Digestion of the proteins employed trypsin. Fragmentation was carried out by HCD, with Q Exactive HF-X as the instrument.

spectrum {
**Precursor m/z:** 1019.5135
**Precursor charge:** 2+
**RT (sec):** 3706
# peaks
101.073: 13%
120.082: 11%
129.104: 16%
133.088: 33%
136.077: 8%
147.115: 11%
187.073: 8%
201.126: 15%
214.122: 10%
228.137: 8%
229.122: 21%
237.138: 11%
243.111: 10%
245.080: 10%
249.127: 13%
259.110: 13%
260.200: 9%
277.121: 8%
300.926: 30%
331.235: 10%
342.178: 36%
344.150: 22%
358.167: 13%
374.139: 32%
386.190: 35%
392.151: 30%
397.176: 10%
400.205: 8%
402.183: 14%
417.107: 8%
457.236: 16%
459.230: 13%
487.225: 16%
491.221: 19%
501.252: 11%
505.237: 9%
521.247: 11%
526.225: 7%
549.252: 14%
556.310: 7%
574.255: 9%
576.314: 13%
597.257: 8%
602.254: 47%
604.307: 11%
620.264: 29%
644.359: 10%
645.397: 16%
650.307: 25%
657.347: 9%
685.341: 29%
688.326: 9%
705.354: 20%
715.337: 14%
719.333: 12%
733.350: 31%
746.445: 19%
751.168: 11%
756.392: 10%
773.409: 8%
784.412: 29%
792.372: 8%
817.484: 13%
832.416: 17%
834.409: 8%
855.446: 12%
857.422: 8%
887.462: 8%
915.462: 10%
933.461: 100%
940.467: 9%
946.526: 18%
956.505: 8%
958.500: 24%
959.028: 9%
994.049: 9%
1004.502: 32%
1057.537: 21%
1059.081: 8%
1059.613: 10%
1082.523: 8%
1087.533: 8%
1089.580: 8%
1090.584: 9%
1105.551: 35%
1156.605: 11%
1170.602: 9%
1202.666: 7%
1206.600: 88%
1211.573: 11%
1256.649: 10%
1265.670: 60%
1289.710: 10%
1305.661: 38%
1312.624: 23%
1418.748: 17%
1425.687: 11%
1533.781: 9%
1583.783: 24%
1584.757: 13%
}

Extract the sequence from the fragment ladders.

The neutral mass is 2037.012 Da for the 2+ precursor at m/z 1019.5135.

With water plus a proton (19.018) as the starting point, the y ladder from the C-terminus reads:
y2 249.127: +230.109 = tentatively E + T, or M + V, order unknown
y3 386.190: +137.063 = H
y4 549.252: +163.062 = Y
y5 650.307: +101.055 = T
y ion 1004.502: +354.195 = a gap, left open
y ion 1206.600: +202.098 = a gap consistent with T + T
y ion 1305.661: +99.061 = V
y ion 1418.748: +113.087 = L/I
y ion 1533.781: +115.033 = D
MH+ exceeds the last y ion by 504.24, corresponding to a gap, left open

b-ion series, N-terminus onward, starting at 1.007 (a proton):
b2 277.121: +276.114 = tentatively E + F, order unknown
b3 392.151: +115.030 = D
b4 505.237: +113.086 = L/I
b5 620.264: +115.027 = D
b6 733.350: +113.086 = L/I
b7 832.416: +99.066 = V
b8 933.461: +101.045 = T
b10 1105.551: +172.090 = tentatively A + T, order unknown

b 933.461 plus y 1004.502 differs from the neutral mass plus two protons by 101.06 = T
b 1105.551 plus y 1004.502 differs from the neutral mass plus two protons by 71.03 = A
b 1105.551 plus y 650.307 differs from the neutral mass plus two protons by 283.17 = a gap, left open

These singly charged ions give only part of the sequence: [276.114 Da]DLDLVTTA[283.17 Da]TYH[230.109 Da]. I and L are not distinguished.

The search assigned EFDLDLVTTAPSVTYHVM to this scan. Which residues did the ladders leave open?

The gap of 276.114 is EF, calculated 276.111.
The gap of 283.17 is PSV, calculated 283.153.
The gap of 230.109 is VM, calculated 230.109.
The peptide's calculated mass is 2036.976 Da.

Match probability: 99%
Annotation:
249.127 y2
386.190 y3
549.252 y4
650.307 y5
1004.502 y9
1206.600 y11
1305.661 y12
1418.748 y13
1533.781 y14
277.121 b2
392.151 b3
505.237 b4
620.264 b5
733.350 b6
832.416 b7
933.461 b8
1105.551 b10
259.110 b2-H2O
374.139 b3-H2O
487.225 b4-H2O
602.254 b5-H2O
715.337 b6-H2O
915.462 b8-H2O
1087.533 b10-H2O
705.354 a6
201.126 int(VT)
229.122 int(DL)
237.138 int(HV)
344.150 int(DLD)
400.205 int(YHV)
402.183 int(TYH)
457.236 int(DLDL)
491.221 int(FDLD)
501.252 int(VTYH)
685.341 int(PSVTYH)
120.082 immonium F
136.077 immonium Y